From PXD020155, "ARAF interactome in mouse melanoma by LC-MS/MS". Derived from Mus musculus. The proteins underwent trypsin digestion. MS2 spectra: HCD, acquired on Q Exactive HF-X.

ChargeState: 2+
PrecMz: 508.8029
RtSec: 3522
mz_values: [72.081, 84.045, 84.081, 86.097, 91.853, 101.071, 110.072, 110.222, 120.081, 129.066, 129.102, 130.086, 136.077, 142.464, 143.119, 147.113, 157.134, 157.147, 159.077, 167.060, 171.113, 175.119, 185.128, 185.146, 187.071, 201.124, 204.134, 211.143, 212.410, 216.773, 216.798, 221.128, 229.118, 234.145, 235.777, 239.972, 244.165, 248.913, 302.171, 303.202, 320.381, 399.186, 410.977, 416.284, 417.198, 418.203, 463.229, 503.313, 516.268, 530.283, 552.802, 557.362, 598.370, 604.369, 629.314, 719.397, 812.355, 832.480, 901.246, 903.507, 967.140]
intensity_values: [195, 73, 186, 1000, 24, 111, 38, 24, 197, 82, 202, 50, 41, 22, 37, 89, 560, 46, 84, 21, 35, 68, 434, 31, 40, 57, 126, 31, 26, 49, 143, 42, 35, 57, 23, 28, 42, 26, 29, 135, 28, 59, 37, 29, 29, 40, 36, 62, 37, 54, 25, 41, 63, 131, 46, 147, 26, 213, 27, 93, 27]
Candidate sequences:
* LALDTSLVGK, near certain, 99%
Chemical formula: C45H81N11O15
Monoisotopic mass: 1015.5914 Da
Mass error: -0.1 ppm
Explained intensity: 66%
Bonds covered: 9 of 9
Source protein: Selenocysteine insertion sequence-binding protein 2-like (Secisbp2l, Q6A098)
Location: 905-914
Protein's organism: Mus musculus
Neutral mass: 1015.591 Da
Stretches of unproven order: none
Identified fragments: {"y1": 147.11, "y2": 204.13, "y3": 303.20, "y4": 416.28, "y5": 503.31, "y6": 604.37, "y7": 719.40, "y8": 832.48, "y9": 903.51, "b2": 185.13, "y1-H2O": 129.10, "y1-NH3": 130.09, "a2": 157.13, "internal SL": 201.12, "internal LD": 229.12, "internal TSL": 302.17, "internal LDTS": 417.20, "imm(V)": 72.08, "imm(K-NH3)": 84.08, "imm(L/I)": 86.10}